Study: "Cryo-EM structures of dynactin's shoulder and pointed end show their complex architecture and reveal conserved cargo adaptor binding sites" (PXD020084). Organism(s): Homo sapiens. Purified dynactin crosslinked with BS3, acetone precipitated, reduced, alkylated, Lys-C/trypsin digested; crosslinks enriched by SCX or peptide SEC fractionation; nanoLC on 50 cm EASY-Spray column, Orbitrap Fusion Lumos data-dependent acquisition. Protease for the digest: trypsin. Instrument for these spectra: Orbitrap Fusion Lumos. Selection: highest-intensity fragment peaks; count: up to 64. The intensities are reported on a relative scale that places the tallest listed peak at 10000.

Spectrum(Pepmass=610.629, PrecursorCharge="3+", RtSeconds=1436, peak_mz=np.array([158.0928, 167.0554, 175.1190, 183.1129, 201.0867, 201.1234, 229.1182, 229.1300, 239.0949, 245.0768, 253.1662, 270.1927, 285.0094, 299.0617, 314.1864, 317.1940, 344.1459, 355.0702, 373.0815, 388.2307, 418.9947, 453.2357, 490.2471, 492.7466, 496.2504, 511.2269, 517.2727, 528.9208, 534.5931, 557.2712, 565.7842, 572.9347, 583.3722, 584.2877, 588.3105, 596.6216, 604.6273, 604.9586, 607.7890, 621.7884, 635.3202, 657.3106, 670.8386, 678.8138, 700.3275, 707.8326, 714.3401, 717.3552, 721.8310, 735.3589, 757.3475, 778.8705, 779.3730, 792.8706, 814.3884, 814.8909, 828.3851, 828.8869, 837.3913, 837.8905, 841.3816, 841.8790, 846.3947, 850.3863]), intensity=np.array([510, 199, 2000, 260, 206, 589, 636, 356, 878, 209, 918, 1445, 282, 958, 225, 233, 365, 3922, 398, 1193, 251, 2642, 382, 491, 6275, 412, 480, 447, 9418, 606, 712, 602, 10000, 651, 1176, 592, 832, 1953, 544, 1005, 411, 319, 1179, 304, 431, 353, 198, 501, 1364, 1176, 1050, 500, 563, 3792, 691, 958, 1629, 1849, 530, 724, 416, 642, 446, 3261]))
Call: LDDEARQREEAEAAAR [0.99]
Elemental formula: C72H120N26O30
Bond coverage: 13 of 15
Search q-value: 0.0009
Protein: Neurofilament heavy polypeptide (NEFH, P12036)
Position in protein: 185-200
Precursor neutral mass: 1828.865 Da
Stretches of unproven order: E4-R6
Peak assignments:
y1	175.1190
y3	317.1940
y4	388.2307
y5	517.2727
y6	588.3105
y7	717.3552
y8	846.3947
y10++	565.7842
y13+++	496.2504
y14+++	534.5931
y15+++	572.9347
b2	229.1182
b3	344.1459
b6	700.3275
b7	828.3851
b8++	492.7466
b9++	557.2712
b10++	621.7884
b11++	657.3106
b12++	721.8310
b13++	757.3475
b14++	792.8706
y1-NH3	158.0928
y2-NH3	229.1300
y11-NH3++	635.3202
y12-NH3++	670.8386
y13-NH3++	735.3589
y15-NH3++	850.3863
a2	201.1234
precursor-H2O+++	604.6273
precursor-NH3+++	604.9586